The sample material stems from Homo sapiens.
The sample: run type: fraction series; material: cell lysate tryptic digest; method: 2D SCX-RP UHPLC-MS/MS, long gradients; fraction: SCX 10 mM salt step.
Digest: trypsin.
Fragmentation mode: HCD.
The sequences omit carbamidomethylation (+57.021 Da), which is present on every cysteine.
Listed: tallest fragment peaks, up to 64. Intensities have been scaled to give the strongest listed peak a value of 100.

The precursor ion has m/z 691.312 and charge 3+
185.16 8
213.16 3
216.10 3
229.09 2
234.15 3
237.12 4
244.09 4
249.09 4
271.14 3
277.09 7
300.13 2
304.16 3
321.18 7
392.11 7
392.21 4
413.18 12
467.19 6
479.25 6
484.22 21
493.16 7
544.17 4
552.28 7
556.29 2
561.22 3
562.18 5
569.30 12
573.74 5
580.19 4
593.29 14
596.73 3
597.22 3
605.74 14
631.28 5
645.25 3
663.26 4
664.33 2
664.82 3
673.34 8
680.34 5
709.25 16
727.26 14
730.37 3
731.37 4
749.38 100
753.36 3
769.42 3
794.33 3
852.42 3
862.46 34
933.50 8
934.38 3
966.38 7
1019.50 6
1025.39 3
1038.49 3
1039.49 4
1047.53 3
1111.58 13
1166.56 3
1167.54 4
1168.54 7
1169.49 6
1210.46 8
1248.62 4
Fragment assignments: 229.09 is internal GGN, 234.15 is y_2, 249.09 is a_2, 271.14 is internal GVN, 277.09 is b_2, 300.13 is internal GGNA, 321.18 is y_3, 392.11 is b_3, 392.21 is y_4, 413.18 is internal PSGGN, 479.25 is y_5, 484.22 is internal PSGGNA, 493.16 is b_4, 562.18 is b_5-H2O, 580.19 is b_5, 593.29 is y_6, 663.26 is b_6-CH4SO, 664.33 is y_15-H2O++, 664.82 is y_15-NH3++, 673.34 is y_15++, 709.25 is b_6-H2O, 727.26 is b_6, 731.37 is y_8-H2O, 749.38 is y_8, 862.46 is y_9, 933.50 is y_10, 1025.39 is b_10, 1047.53 is y_11, 1210.46 is b_12, 1248.62 is y_14
Peptide matches:
1. M(ox)EDTSFPSGGNAIGVNSASSK | almost certain, 99%
Elemental formula: C84H134N24O35S
Share of listed intensity explained: 66%
Bonds covered: 15 of 20
Protein: Protein enabled homolog (ENAH, Q8N8S7)
Protein positions: 407-427
Stretches of unproven order: M1-E2, S8-G10, G14-V15, S20-K21